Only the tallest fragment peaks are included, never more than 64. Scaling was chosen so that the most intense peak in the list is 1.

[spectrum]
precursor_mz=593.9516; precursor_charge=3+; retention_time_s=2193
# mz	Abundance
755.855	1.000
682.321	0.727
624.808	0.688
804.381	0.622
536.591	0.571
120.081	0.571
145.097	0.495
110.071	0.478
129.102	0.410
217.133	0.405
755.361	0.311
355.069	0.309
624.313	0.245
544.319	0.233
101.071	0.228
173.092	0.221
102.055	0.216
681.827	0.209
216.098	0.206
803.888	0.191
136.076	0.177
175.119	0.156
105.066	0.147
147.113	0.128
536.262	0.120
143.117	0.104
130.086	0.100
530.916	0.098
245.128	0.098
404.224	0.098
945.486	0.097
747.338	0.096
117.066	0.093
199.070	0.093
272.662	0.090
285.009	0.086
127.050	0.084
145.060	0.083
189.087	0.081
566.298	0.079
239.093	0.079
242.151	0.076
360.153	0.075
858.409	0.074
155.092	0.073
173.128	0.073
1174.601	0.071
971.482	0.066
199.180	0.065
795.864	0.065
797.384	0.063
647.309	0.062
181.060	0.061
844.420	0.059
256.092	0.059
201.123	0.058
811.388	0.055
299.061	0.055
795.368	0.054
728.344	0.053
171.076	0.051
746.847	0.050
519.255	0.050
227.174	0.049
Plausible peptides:
* TAPFDSRFPNQN[Deamidated]QTR 90%
Monoisotopic mass: 1778.8336 Da
Cleavages seen: 9 of 14
Protein match: Cytochrome c oxidase subunit 6B1 (COX6B1, P14854)
Organism: Homo sapiens
Ions assigned: Q immonium (101.07), F immonium (120.08), a2+ (145.10), b2+ (173.09), y1+ (175.12), int(PF-CO) (217.13), a3+ (242.15), int(PF) (245.13), int(PFD) (360.15), y3+ (404.22), y4+ (519.26), y13+++ (536.59), y10++ (624.81), y5+ (647.31), y11++ (682.32), y12-H2O++ (746.85), y12-NH3++ (747.34), y12++ (755.86), y13-H2O++ (795.37), y13-NH3++ (795.86), y13++ (804.38), y7+ (858.41)

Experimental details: Taxonomy: Homo sapiens. Experimental condition: material: ejaculated spermatozoa. Proteolysis: trypsin. For these spectra the fragmentation method was HCD.